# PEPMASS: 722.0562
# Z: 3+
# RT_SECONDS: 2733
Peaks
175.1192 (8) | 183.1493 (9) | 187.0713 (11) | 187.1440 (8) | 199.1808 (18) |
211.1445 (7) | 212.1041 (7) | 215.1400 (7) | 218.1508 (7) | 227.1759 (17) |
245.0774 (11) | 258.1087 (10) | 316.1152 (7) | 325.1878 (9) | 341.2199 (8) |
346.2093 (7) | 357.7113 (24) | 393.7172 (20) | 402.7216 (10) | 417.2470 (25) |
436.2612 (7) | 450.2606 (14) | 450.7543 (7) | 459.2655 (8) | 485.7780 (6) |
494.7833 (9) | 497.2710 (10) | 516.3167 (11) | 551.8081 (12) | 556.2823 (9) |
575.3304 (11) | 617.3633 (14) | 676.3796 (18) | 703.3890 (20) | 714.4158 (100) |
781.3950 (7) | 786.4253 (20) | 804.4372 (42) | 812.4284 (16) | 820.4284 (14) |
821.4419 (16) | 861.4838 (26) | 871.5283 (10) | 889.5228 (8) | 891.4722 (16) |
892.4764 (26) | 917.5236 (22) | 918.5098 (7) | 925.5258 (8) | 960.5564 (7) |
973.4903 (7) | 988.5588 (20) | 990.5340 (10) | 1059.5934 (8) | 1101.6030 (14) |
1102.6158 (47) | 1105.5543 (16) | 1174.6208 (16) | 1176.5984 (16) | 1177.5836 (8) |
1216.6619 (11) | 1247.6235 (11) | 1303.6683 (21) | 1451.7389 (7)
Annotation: 714.4158 is y(7) | 804.4372 is b(7) | 861.4838 is y(8) | 417.2470 is y(4) | 357.7113 is y(7)(2+) | 917.5236 is b(8) | 1303.6683 is b(12) | 988.5588 is b(9) | 393.7172 is b(7)-18(2+) | 786.4253 is b(7)-18 | 703.3890 is b(6) | 1174.6208 is b(11) | 1176.5984 is y(11) | 1105.5543 is y(10) | 617.3633 is y(6) | 450.2606 is b(8)-18(2+) | 575.3304 is b(5) | 187.0713 is int. AD | 516.3167 is y(5) | 1247.6235 is y(12) | 245.0774 is int. DE | 990.5340 is y(9) | 402.7216 is b(7)(2+) | 497.2710 is int. PTVAQ | 258.1087 is int. AAD | 494.7833 is b(9)(2+) | 459.2655 is b(8)(2+) | 187.1440 is int. TL-28 | 1059.5934 is b(10) | 889.5228 is a(8) | 215.1400 is int. TL | 218.1508 is y(2) | 316.1152 is int. ADE | 346.2093 is y(3) | 450.7543 is b(8)-17(2+) | 485.7780 is b(9)-18(2+)
Call: SRFALQTLAADEFPTVAQAK
Assignment confidence: very high, 99%
PTMs: none
Formula: C97H154N26O30
Calculated mass: 2163.1324 Da
Mass error: +6.6 ppm
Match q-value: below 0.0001
Precursor neutral mass: 2163.147 Da
Order taken from the database: S1-L5, A19-K20

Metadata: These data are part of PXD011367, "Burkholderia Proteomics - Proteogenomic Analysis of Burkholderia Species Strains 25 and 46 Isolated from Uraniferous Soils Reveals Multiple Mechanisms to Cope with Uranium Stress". The sample derives from Burkholderia sp. H5.7(2011). Sample details: strain: SRS-46; genome: SAMN08567954; material: cells; treatment: untreated (no uranium); dose: 0 µM uranium; time: 1 day; medium: 4 M medium with 0.04% yeast extract. Enzyme: trypsin. What were the spectra measured on? Q Exactive.